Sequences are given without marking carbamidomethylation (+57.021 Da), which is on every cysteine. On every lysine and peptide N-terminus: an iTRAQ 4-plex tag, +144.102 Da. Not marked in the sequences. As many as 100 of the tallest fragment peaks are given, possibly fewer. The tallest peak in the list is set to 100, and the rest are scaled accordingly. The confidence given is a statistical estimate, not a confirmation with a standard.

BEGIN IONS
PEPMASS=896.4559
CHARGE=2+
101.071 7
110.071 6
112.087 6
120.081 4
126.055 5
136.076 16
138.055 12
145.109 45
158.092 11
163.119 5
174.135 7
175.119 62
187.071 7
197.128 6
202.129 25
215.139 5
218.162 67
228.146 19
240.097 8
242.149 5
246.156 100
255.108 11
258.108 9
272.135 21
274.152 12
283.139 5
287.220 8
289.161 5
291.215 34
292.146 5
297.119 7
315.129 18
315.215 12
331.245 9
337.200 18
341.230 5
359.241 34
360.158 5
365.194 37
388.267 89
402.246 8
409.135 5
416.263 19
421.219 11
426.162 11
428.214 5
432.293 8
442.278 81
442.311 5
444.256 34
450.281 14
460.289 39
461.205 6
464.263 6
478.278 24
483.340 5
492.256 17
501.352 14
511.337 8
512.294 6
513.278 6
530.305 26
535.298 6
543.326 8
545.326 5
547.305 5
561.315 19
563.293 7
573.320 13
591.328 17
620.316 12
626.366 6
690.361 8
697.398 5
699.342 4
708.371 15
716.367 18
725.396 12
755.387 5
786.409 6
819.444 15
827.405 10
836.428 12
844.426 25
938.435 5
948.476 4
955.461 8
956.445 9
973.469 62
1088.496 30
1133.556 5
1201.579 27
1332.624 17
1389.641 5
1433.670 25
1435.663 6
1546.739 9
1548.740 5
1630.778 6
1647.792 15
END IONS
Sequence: TITMLDEQGEQLNR - 99%
Mods: only the fixed ones; Molecular formula: C71[13C]3H126N21[15N]O27S; Bond coverage: 13 of 13; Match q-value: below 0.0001; Protein: Synaptosomal-associated protein 23 (Snap23, O09044); Residues whose order the peaks leave open: none
Ion assignments: 175.119 [y1] | 289.161 [y2] | 402.246 [y3] | 530.305 [y4] | 716.367 [y6] | 844.426 [y7] | 973.469 [y8] | 1088.496 [y9] | 1201.579 [y10] | 1332.624 [y11] | 1433.670 [y12] | 1546.739 [y13] | 246.156 [b1] | 359.241 [b2] | 460.289 [b3] | 591.328 [b4] | 819.444 [b6] | 948.476 [b7] | 1133.556 [b9] | 158.092 [y1-NH3] | 272.135 [y2-NH3] | 512.294 [y4-H2O] | 513.278 [y4-NH3] | 699.342 [y6-NH3] | 827.405 [y7-NH3] | 955.461 [y8-H2O] | 956.445 [y8-NH3] | 341.230 [b2-H2O] | 442.278 [b3-H2O] | 573.320 [b4-H2O] | 218.162 [a1] | 331.245 [a2] | 432.293 [a3] | 187.071 [int. GE] | 197.128 [int. IT-H2O] | 215.139 [int. IT] | 240.097 [int. EQ-H2O] | 242.149 [int. QL] | 258.108 [int. EQ] | 297.119 [int. EQG-H2O] | 315.129 [int. EQG] | 360.158 [int. MLD] | 428.214 [int. GEQL] | 461.205 [int. TMLD] | 101.071 [immonium Q] | 112.087 [immonium R-NH3] | 145.109 [tag ion]

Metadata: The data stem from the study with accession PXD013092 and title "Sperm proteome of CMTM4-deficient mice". Organism of origin: Mus musculus. Sample details: material: sperm; itraq mix: Cmtm4 knockout and wild type. For digestion, trypsin was used. Instrument = Q Exactive.